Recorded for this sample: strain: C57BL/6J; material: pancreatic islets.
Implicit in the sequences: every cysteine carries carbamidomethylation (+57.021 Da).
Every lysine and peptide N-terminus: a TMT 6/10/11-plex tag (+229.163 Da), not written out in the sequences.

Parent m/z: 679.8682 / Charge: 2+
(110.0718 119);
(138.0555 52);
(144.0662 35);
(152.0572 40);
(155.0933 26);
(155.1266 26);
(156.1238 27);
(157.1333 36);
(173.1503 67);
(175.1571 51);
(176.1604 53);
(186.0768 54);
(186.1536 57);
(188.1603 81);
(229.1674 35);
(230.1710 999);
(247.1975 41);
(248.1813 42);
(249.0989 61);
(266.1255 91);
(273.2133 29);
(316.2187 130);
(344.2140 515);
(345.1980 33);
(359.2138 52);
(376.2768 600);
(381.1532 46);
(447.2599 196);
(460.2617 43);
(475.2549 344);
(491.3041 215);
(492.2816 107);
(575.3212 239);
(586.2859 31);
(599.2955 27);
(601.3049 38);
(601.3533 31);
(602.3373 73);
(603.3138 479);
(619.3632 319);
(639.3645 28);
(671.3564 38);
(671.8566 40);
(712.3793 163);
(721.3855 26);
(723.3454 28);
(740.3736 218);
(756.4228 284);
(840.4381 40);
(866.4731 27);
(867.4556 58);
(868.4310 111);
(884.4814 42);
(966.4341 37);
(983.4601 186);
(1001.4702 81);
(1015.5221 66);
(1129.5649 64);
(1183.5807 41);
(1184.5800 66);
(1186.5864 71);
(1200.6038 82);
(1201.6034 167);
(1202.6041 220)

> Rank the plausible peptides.
NMQHQN[+0.9840]K, very strong, 99%

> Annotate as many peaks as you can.
y1 376.28; y2 491.30; y3 619.36; y4 756.42; y5 884.48; y6 1015.52; b1 344.21; b2 475.25; b3 603.31; b4 740.37; b5 868.43; b6 983.46; y3-H2O 601.35; y3-NH3 602.34; y5-NH3 867.46; b3-NH3 586.29; b4-NH3 723.35; b6-NH3 966.43; a1 316.22; a2 447.26; a3 575.32; a4 712.38; a5 840.44; parent-NH3++ 671.36; internal QH 266.13; internal HQN[+0.9840] 381.15; imm H 110.07; cleaved tag 230.17; parent-NH3++ 13C 671.86

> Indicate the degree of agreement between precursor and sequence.
The calculated m/z is 679.8662, so the error is +3.0 ppm.

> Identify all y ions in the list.
y1, y2, y3, y4, y5 and y6.

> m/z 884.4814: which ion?
The ion y5 accounts for m/z 884.4814: the last 5 residues (QHQNK), charge 1+.